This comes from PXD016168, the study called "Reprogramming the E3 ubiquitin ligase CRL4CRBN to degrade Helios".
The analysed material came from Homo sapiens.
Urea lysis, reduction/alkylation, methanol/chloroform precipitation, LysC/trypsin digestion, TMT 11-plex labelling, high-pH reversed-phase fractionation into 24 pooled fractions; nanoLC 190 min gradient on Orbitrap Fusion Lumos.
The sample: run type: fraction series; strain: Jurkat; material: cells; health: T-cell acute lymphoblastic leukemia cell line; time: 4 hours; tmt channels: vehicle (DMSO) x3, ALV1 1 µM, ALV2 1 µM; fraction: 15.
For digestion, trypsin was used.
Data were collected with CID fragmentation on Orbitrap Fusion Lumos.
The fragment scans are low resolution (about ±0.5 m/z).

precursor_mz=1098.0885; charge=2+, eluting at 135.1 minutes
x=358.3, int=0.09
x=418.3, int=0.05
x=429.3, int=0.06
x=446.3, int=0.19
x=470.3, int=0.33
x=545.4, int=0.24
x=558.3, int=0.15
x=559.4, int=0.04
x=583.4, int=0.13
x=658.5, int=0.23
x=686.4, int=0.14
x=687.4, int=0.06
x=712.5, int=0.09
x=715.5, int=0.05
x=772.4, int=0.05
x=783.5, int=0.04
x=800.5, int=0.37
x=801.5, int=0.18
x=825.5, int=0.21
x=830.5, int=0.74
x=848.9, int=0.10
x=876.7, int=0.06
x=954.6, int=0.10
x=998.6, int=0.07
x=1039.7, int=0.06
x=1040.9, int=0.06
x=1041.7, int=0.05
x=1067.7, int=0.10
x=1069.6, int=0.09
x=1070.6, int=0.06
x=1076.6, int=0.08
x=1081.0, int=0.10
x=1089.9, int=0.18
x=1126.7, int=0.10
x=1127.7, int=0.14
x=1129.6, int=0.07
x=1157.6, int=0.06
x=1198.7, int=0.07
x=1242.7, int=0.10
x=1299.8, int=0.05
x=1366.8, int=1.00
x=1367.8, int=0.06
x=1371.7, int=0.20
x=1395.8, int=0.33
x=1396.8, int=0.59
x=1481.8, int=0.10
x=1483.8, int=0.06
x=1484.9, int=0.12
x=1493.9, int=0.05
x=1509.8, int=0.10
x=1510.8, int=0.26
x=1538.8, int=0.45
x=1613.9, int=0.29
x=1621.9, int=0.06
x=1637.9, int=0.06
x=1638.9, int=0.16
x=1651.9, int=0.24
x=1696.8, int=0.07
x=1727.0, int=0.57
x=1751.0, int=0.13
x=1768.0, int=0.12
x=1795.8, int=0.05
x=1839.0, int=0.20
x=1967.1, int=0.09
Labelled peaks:
mz,ion
876.7,y7+
1039.7,y8+ +Y
1126.7,y9+ +S
1395.8,y12+ +PTA
1509.8,y13+ +N
1637.9,y14+ +Q
358.3,b1+ +(+229.16)-Q
429.3,b2+ +A
558.3,b3+ +E
686.4,b4+ +Q
800.5,b5+ +N
998.6,b7+ +PT
1069.6,b8+ +A
783.5,b5-NH3+
658.5,a4+
772.4,a5+
559.4,b3+ iso1
687.4,b4+ iso1
801.5,b5+ iso1
1070.6,b8+ iso1
Putative IDs:
1) (+229.16)-QAEQNPTASYYNVVLLR: 90%
Mods: a TMT 6/10/11-plex tag on the N-terminus
Calculated monoisotopic mass: 2194.1585 Da
Error: +1.8 ppm
Share of listed intensity explained: 22%
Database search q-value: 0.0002
Taxon: Homo sapiens
Order taken from the database: P6-T7, Y11-R17